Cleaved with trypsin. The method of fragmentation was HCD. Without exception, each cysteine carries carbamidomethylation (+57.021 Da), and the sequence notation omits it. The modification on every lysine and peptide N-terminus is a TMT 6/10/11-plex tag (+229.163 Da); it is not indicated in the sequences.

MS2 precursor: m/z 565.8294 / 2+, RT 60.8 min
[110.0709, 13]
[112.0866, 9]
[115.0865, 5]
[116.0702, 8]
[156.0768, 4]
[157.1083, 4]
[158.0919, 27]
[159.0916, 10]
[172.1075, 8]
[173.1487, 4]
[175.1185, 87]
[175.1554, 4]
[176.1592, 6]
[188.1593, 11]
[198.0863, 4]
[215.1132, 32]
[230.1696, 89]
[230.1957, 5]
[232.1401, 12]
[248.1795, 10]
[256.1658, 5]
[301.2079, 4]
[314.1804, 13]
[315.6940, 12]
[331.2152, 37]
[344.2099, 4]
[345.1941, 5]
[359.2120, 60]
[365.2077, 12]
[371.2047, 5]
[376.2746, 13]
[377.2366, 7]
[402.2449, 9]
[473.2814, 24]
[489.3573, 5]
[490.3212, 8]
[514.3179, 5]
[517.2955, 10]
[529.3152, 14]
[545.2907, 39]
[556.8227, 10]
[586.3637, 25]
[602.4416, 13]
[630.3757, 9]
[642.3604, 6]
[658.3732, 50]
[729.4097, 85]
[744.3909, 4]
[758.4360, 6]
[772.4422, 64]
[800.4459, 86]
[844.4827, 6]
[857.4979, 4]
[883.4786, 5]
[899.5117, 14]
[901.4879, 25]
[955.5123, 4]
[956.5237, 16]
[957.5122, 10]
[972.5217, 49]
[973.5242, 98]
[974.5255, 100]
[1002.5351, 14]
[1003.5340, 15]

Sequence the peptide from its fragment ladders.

A neutral mass of 1129.644 Da follows from the precursor at m/z 565.8294 with charge 2+.

Stepping through the y ions from the C-terminus, beginning from water plus a proton (19.018):
y1 175.1185: +156.1007 = R
y2 232.1401: +57.0216 = G
y4 402.2449: +170.1048 = perhaps A + V, or G + L/I (order unknown)
y5 473.2814: +71.0365 = A
y6 586.3637: +113.0823 = L/I
y7 772.4422: +186.0785 = W
The gap from the last y ion to the whole peptide (MH+) is 358.21, which corresponds to E with the terminal +229.16

From the N-terminus, the b series, with one proton (1.007) as its origin:
b1 359.2120: +358.2047 = E with the terminal +229.16
b2 545.2907: +186.0787 = W
b3 658.3732: +113.0825 = L/I
b4 729.4097: +71.0365 = A
b5 800.4459: +71.0362 = A
b6 899.5117: +99.0658 = V
Between the last b ion and the whole peptide (MH+ - H2O): 213.13 = perhaps G + R, or N + V (order unknown)

Matched to EWLAAVGR, 1129.645 Da calc. Telling L from I takes more than these masses.

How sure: confident
Assigned peaks: 112.0866 (Imm-R-NH3), 157.1083 (y1-H2O), 158.0919 (y1-NH3), 159.0916 (Imm-W), 175.1185 (y1), 215.1132 (y2-NH3), 230.1696 (whole tag), 232.1401 (y2), 256.1658 (internal-LAA), 314.1804 (y3-NH3), 359.2120 (b1), 371.2047 (internal-WLA), 402.2449 (y4), 473.2814 (y5), 517.2955 (a2), 545.2907 (b2), 556.8227 (p-H2O^2), 586.3637 (y6), 630.3757 (a3), 658.3732 (b3), 729.4097 (b4), 772.4422 (y7), 800.4459 (b5), 899.5117 (b6)